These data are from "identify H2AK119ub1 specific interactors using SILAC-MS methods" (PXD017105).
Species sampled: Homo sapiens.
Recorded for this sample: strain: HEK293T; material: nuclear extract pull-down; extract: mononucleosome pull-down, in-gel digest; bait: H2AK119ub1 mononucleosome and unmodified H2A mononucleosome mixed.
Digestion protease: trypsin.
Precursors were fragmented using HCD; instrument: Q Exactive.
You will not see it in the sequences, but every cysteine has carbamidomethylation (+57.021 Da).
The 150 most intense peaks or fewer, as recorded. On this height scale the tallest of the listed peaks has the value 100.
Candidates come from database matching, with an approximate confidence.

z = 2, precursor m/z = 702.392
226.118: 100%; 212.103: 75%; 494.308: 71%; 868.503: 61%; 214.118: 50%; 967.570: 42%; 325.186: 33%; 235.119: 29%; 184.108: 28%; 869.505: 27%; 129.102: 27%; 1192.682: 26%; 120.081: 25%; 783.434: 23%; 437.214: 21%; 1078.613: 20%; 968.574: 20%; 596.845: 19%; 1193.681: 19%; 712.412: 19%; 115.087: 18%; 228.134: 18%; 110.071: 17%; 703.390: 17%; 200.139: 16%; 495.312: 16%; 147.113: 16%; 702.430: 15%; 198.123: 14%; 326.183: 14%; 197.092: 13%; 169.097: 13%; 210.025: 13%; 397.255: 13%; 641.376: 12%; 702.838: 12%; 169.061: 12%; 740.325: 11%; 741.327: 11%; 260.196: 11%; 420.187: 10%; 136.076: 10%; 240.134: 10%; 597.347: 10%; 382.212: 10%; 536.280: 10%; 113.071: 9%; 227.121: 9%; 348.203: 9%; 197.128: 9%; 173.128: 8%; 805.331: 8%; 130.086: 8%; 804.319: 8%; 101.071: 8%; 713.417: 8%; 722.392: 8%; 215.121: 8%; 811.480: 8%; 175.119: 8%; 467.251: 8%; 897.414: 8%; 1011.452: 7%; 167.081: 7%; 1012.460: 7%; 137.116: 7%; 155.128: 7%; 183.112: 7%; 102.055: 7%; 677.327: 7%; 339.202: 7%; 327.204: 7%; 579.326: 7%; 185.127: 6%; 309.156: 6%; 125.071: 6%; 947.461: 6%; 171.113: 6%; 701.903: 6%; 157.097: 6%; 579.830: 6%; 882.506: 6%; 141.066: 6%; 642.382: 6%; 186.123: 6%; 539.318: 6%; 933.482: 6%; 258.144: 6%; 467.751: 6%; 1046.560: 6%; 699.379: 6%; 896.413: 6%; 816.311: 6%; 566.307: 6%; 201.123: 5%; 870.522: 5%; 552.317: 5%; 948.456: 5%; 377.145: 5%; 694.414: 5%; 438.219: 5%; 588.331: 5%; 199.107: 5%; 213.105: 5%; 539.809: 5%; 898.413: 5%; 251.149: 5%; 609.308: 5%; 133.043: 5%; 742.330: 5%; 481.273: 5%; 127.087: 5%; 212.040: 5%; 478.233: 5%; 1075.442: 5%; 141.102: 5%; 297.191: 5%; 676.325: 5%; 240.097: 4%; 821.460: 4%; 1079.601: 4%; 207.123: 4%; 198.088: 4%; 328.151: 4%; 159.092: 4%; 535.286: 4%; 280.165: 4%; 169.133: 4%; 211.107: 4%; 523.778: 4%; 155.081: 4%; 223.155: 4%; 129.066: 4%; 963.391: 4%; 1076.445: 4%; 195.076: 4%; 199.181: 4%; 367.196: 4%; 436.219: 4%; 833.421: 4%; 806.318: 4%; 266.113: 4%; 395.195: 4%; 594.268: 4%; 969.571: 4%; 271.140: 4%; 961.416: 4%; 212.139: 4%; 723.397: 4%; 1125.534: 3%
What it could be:
- [Delta:H(2)C(2)]-ANPQVGVAFPHIK	0.85
Cleavages seen: 11 of 12 | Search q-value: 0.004 | From protein: X-ray repair cross-complementing protein 5 (XRCC5, P13010) | Protein positions: 401-413 | Species: Homo sapiens
Fragment assignments: Q immonium 101.071, H immonium 110.071, F immonium 120.081, y1-H2O 129.102, y1-NH3 130.086, y1 147.113, internal VG 157.097, internal VA 171.113, a2 184.108, b2-NH3 195.076, internal PQ-CO 198.123, internal QV-CO 200.139, internal PH-CO 207.123, b2 212.103, b2 isotope 213.105, internal HI-CO 223.155, internal PQ 226.118, internal PQ isotope 227.121, internal QV 228.134, internal PH 235.119, internal HI 251.149, y2 260.196, b3 309.156, internal PQV 325.186, internal VGVA 327.204, internal PHI 348.203, y3 397.255, b4-NH3 420.187, b4 437.214, b4 isotope 438.219, internal PQVGV 481.273, y4 494.308, y4 isotope 495.312, b5 536.280, y10-NH3(2+) 539.809, internal PQVGVA 552.317, y11-NH3(2+) 588.331, y11(2+) 596.845, y11(2+) isotope 597.347, y5 641.376, y5 isotope 642.382, y6 712.412, y6 isotope 713.417, y7 811.480, y8 868.503, y8 isotope 869.505, y9 967.570, y9 isotope 968.574, y9 2nd isotope 969.571, y11 1192.682, y11 isotope 1193.681